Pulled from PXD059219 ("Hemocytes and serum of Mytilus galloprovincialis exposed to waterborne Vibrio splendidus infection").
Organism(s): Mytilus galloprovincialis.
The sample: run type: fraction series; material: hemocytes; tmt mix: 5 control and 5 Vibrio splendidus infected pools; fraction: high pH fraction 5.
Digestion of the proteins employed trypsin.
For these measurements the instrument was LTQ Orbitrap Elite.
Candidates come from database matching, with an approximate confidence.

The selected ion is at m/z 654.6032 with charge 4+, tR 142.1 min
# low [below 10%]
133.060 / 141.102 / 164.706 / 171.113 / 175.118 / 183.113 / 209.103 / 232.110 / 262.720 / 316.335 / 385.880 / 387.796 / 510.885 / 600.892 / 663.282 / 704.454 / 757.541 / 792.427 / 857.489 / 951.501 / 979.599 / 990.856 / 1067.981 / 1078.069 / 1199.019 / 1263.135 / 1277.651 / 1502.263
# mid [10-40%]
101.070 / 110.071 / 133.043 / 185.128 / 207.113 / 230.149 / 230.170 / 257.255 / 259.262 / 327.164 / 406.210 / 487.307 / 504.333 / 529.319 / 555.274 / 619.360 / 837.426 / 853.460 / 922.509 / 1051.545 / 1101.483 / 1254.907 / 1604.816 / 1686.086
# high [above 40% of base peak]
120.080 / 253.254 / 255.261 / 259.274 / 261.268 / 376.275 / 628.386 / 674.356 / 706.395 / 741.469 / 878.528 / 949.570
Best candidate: [+229.1629]-GIEVIHAPTQLDC[+57.0215]VFSDQK[+229.1629]
Estimated probability: 0.99
Alternatives: nothing close
Modifications: a TMT 6/10/11-plex tag on the N-terminus, carbamidomethylation on C13 and a TMT 6/10/11-plex tag on K19; Chemical formula: C110[13C]8H189N27[15N]2O35S; Calculated mass: 2614.3831 Da; Mass error: +0.2 ppm; Explained intensity: 51%; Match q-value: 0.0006; Protein: Acetyl-CoA hydrolase (MGAL_10B032800, A0A8B6EXG2); Taxon: Mytilus galloprovincialis
Fragment ions: 376.28 (y1); 504.33 (y2); 619.36 (y3); 706.40 (y4); 853.46 (y5); 529.32 (b3); 628.39 (b4); 741.47 (b5); 878.53 (b6); 949.57 (b7); 487.31 (y2-NH3); 209.10 (HA internal); 327.16 (PTQ internal); 555.27 (PTQLD internal); 101.07 (imm Q); 110.07 (imm H); 120.08 (imm F); 133.04 (imm C(cam)); 230.17 (intact tag)